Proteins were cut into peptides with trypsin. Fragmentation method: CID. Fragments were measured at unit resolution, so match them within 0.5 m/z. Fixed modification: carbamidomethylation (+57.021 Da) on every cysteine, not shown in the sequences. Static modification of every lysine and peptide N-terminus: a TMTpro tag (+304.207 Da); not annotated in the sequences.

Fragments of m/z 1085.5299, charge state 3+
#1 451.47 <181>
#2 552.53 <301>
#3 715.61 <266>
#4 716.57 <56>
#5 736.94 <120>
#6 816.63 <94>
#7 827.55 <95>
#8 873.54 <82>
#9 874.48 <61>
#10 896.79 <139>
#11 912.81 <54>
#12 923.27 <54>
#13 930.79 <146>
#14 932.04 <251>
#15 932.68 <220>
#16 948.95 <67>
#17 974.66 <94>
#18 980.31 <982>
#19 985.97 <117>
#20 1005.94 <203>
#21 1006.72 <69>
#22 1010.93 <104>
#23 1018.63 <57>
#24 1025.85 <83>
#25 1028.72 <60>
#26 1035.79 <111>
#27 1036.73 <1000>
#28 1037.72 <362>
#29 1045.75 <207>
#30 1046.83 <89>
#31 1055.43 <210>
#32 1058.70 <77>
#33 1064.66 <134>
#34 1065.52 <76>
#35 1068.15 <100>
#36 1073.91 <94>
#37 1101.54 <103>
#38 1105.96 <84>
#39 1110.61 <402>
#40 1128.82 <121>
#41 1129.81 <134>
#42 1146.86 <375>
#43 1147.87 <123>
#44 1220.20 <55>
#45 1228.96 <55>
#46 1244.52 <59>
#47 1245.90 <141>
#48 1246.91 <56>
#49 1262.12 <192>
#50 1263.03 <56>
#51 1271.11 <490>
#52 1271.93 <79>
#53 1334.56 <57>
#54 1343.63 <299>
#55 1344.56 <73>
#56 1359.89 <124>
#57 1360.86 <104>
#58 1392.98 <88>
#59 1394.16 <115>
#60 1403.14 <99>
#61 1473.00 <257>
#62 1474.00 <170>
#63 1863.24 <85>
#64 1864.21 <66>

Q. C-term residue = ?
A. The residue is lysine (K).

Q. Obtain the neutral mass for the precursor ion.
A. The neutral mass is 3253.568 Da, from (m/z − 1.00728) × 3.

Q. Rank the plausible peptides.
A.
1. YEEM(+15.99)YPPEIGDFAFVTDNTYTK, probability 0.99

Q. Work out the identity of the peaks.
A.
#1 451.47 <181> y1
#2 552.53 <301> y2
#3 715.61 <266> y3
#4 716.57 <56> y3 isotope
#5 736.94 <120> unknown
#6 816.63 <94> y4
#7 827.55 <95> unknown
#8 873.54 <82> b4
#9 874.48 <61> unknown
#10 896.79 <139> b12++
#11 912.81 <54> y5-H2O
#12 923.27 <54> b13-H2O++
#13 930.79 <146> y5
#14 932.04 <251> b13++
#15 932.68 <220> unknown
#16 948.95 <67> y14++
#17 974.66 <94> unknown
#18 980.31 <982> unknown
#19 985.97 <117> unknown
#20 1005.94 <203> b14++
#21 1006.72 <69> unknown
#22 1010.93 <104> unknown
#23 1018.63 <57> b5-H2O
#24 1025.85 <83> unknown
#25 1028.72 <60> y6-NH3
#26 1035.79 <111> unknown
#27 1036.73 <1000> b5
#28 1037.72 <362> b5 isotope
#29 1045.75 <207> y6
#30 1046.83 <89> y6 isotope
#31 1055.43 <210> b15++
#32 1058.70 <77> unknown
#33 1064.66 <134> unknown
#34 1065.52 <76> unknown
#35 1068.15 <100> unknown
#36 1073.91 <94> unknown
#37 1101.54 <103> unknown
#38 1105.96 <84> b16++
#39 1110.61 <402> unknown
#40 1128.82 <121> y7-H2O
#41 1129.81 <134> y7-NH3
#42 1146.86 <375> y7
#43 1147.87 <123> y7 isotope
#44 1220.20 <55> b18++
#45 1228.96 <55> y8-NH3
#46 1244.52 <59> unknown
#47 1245.90 <141> y8
#48 1246.91 <56> y8 isotope
#49 1262.12 <192> unknown
#50 1263.03 <56> unknown
#51 1271.11 <490> unknown
#52 1271.93 <79> unknown
#53 1334.56 <57> unknown
#54 1343.63 <299> unknown
#55 1344.56 <73> unknown
#56 1359.89 <124> b8
#57 1360.86 <104> b8 isotope
#58 1392.98 <88> y9
#59 1394.16 <115> unknown
#60 1403.14 <99> unknown
#61 1473.00 <257> b9
#62 1474.00 <170> b9 isotope
#63 1863.24 <85> unknown
#64 1864.21 <66> unknown

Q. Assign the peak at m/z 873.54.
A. m/z: 873.54 | Ion: b4 | Description: the first 4 residues (YEEM), charge 1+

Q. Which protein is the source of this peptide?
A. G2/mitotic-specific cyclin-B1 (CCNB1, P14635), residues 258 to 279.